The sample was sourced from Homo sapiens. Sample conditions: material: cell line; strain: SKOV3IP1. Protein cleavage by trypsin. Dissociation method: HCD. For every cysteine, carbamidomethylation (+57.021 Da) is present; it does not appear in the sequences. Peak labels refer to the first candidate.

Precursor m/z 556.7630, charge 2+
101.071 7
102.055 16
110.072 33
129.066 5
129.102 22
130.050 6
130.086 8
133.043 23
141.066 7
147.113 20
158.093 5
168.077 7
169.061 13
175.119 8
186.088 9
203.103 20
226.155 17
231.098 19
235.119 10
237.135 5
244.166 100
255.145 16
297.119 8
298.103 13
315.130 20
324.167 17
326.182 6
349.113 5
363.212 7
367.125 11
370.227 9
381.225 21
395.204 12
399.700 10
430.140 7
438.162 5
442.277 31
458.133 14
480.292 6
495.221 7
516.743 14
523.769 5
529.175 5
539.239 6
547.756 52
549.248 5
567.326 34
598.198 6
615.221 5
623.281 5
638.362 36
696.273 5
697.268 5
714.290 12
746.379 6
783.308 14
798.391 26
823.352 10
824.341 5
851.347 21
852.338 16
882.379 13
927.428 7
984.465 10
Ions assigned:
  147.113 y1
  244.166 y2
  381.225 y3
  480.292 y4
  567.326 y5
  638.362 y6
  798.391 y7
  399.700 y7^2+
  927.428 y8
  984.465 y9
  186.088 b2
  315.130 b3
  129.102 y1-18
  130.086 y1-17
  226.155 y2-18
  363.212 y3-18
  168.077 b2-18
  169.061 b2-17
  297.119 b3-18
  298.103 b3-17
  458.133 b4-17
  529.175 b5-17
  615.221 b6-18
  714.290 b7-18
  851.347 b8-18
  852.338 b8-17
  101.071 a1
  158.093 a2
  547.756 parent-18^2+
  235.119 int(HP)
  237.135 int(VH)
  324.167 int(SVH)
  395.204 int(ASVH)
  102.055 immonium E
  110.072 immonium H
  133.043 immonium C(cam)
Best match: QGECASVHPK - almost certain, 99%
Elemental formula: C45H73N15O16S
Calculated mass: 1111.5080 Da
Mass error: +3.1 ppm
Backbone bonds with an ion: 9 of 9
Protein: Semaphorin-4B (SEMA4B, Q9NPR2)
Taxon: Homo sapiens
Observed mass: 1111.511 Da